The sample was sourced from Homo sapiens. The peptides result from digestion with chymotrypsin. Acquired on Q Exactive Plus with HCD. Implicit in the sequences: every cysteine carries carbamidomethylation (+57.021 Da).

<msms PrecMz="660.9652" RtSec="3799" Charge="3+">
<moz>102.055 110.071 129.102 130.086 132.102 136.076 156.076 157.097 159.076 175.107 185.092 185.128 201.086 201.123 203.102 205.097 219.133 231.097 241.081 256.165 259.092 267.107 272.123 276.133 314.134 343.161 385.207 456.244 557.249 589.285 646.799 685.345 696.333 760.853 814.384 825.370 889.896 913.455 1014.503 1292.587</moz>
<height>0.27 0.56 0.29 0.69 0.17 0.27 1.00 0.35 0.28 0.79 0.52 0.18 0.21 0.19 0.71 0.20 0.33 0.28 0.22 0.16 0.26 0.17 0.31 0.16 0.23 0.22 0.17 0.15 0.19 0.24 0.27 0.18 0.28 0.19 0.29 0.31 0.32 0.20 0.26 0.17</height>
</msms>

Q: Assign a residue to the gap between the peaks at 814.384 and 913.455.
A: gap=99.071; residue=valine (V); residue mass=99.068

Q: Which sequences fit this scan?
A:
1. TTEEEVDYTVEKCIQH [0.99]

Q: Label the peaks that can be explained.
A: 102.06 [imm(E)]; 110.07 [imm(H)]; 136.08 [imm(Y)]; 156.08 [y1]; 175.11 [a2]; 185.09 [b2-H2O]; 201.12 [internal TV]; 203.10 [b2]; 231.10 [internal TE]; 241.08 [internal EE-H2O]; 259.09 [internal EE]; 267.11 [y2-NH3]; 314.13 [b3-H2O]; 557.25 [y4]; 589.29 [y9++]; 646.80 [y10++]; 685.35 [y5]; 696.33 [y11++]; 760.85 [y12++]; 814.38 [y6]; 825.37 [y13++]; 889.90 [y14++]; 913.46 [y7]; 1014.50 [y8]; 1292.59 [y10]

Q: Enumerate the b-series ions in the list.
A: b2.

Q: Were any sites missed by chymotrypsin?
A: 1 found, after Y8.

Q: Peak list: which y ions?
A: y1, y4, y5, y6, y7, y8, y9, y10, y11, y12, y13 and y14.

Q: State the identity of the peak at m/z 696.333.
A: It is y11++ at m/z 696.333: the last 11 residues (VDYTVEKCIQH), charge 2+.